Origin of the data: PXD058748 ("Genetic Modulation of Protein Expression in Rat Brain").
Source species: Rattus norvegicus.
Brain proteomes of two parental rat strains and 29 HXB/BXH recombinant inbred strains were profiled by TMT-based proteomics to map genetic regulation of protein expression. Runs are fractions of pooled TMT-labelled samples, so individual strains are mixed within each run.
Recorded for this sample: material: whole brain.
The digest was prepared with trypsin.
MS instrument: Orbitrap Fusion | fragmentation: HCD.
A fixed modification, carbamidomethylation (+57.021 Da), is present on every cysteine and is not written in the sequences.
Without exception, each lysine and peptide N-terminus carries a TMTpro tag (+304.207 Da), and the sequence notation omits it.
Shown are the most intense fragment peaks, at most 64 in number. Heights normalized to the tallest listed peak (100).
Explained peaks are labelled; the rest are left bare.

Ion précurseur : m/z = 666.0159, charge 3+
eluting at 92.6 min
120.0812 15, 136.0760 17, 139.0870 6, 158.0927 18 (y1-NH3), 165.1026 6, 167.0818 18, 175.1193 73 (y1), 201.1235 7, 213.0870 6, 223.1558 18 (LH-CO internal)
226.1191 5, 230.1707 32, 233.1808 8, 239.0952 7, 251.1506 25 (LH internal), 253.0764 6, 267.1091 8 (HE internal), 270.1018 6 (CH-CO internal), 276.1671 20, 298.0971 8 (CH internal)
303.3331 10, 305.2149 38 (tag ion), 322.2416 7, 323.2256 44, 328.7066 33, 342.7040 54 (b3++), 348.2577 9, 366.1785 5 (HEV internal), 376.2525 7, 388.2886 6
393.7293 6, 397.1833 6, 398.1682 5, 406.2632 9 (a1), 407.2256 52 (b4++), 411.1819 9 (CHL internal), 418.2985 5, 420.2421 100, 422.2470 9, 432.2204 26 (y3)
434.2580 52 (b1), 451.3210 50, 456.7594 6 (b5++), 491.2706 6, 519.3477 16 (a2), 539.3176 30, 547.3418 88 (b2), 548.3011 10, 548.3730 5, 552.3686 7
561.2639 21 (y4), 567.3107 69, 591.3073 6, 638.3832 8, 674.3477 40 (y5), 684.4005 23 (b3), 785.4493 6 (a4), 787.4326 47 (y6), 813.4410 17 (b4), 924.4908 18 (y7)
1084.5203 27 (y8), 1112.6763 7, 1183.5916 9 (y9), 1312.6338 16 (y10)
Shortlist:
1. ELHEVCHLLEQER	0.99
Modifications: only the fixed ones
Formula: C79[13C]7H139N23[15N]2O27S
Mass error: +4.5 ppm
Bonds covered: 11 of 12
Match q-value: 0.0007
Source protein: Rab GTPase-binding effector protein 1 (Rabep1, O35550)
Residues: 258-270
Protein's organism: Rattus norvegicus